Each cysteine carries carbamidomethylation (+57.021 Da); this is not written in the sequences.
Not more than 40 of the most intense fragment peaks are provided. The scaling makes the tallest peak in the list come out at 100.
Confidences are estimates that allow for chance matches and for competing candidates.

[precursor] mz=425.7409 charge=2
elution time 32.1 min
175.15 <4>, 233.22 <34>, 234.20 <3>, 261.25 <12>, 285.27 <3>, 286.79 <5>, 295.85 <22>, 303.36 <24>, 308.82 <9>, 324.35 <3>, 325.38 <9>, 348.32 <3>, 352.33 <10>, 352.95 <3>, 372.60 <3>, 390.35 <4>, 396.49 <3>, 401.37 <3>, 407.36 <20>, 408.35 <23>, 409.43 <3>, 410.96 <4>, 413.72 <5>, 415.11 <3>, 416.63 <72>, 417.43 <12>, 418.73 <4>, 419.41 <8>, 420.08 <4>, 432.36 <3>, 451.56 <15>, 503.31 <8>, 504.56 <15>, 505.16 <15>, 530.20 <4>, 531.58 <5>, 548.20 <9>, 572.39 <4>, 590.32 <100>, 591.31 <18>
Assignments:
175.15  y(1)
303.36  y(2)
432.36  y(3)
503.31  y(4)
590.32  y(5)
295.85  y(5)++
352.33  y(6)++
261.25  b(2)
348.32  b(3)
419.41  b(4)
548.20  b(5)
285.27  y(2)-H2O
572.39  y(5)-H2O
401.37  b(4)-H2O
530.20  b(5)-H2O
233.22  a(2)
416.63  parent-H2O++
591.31  y(5) M+1
Candidates:
1. FLSAEKR (prob. 0.99)
Modified residues: none; Theoretical neutral mass: 849.4709 Da; Protein: DnaK suppressor, putative (BB_0168, O51190); Location: 17-23; Protein's organism: Borreliella burgdorferi; Measured neutral mass: 849.467 Da

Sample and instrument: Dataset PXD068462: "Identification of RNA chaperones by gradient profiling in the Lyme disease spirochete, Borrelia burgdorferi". Source organism: Borreliella burgdorferi. Experimental condition: run type: fraction series; strain: B31-5A4; material: cell lysate; medium: BSK-II medium; extract: glycerol gradient 10-40% fraction; fraction: fraction 1. The digestion used trypsin. Instrument: LTQ Orbitrap Velos, CID. Low-resolution MS/MS; allow 0.5 m/z on fragment masses.